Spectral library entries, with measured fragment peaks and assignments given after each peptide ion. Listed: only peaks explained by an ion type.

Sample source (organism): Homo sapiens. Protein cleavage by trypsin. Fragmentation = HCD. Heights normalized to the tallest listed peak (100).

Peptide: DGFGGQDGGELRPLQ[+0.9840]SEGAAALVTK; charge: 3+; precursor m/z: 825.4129
• Mz 101.071 abundance 5 id immonium Q
• Mz 102.055 abundance 5 id immonium E
• Mz 120.081 abundance 100 id immonium F
• Mz 129.102 abundance 6 id y(1)-18
• Mz 145.061 abundance 3 id a(2)
• Mz 147.113 abundance 6 id y(1)
• Mz 159.077 abundance 3 id internal GE-28
• Mz 173.056 abundance 5 id b(2)
• Mz 177.101 abundance 4 id internal GF-28
• Mz 187.071 abundance 8 id internal GE
• Mz 205.098 abundance 6 id internal GF
• Mz 243.107 abundance 4 id internal GGQ
• Mz 248.161 abundance 14 id y(2)
• Mz 292.129 abundance 4 id a(3)
• Mz 302.114 abundance 4 id b(3)-18
• Mz 320.124 abundance 14 id b(3)
• Mz 347.229 abundance 7 id y(3)
• Mz 358.135 abundance 6 id internal GGQD
• Mz 377.146 abundance 9 id b(4)
• Mz 406.172 abundance 4 id a(5)
• Mz 434.166 abundance 4 id b(5)
• Mz 460.313 abundance 4 id y(4)
• Mz 531.350 abundance 3 id y(5)
• Mz 544.216 abundance 3 id b(6)-18
• Mz 562.226 abundance 4 id b(6)
• Mz 602.386 abundance 3 id y(6)
• Mz 643.358 abundance 4 id y(13)^2
• Mz 677.248 abundance 3 id b(7)
• Mz 721.407 abundance 11 id y(14)^2
• Mz 730.445 abundance 8 id y(8)
• Mz 768.060 abundance 6 id y(23)^3
• Mz 777.951 abundance 11 id y(15)^2
• Mz 819.411 abundance 8 id parent-18^3
• Mz 842.471 abundance 4 id y(16)^2
• Mz 870.981 abundance 9 id y(17)^2
• Mz 899.492 abundance 32 id y(18)^2
• Mz 946.519 abundance 6 id y(10)
• Mz 948.502 abundance 3 id y(19)-17^2
• Mz 957.005 abundance 38 id y(19)^2
• Mz 1012.525 abundance 6 id y(20)-17^2
• Mz 1021.034 abundance 9 id y(20)^2
• Mz 1041.035 abundance 4 id y(21)-17^2
• Mz 1049.547 abundance 22 id y(21)^2
• Mz 1069.056 abundance 3 id y(22)-18^2
• Mz 1069.547 abundance 7 id y(22)-17^2
• Mz 1078.057 abundance 46 id y(22)^2
• Mz 1189.522 abundance 3 id b(12)
• Mz 1285.700 abundance 6 id y(13)
Confidence: almost certain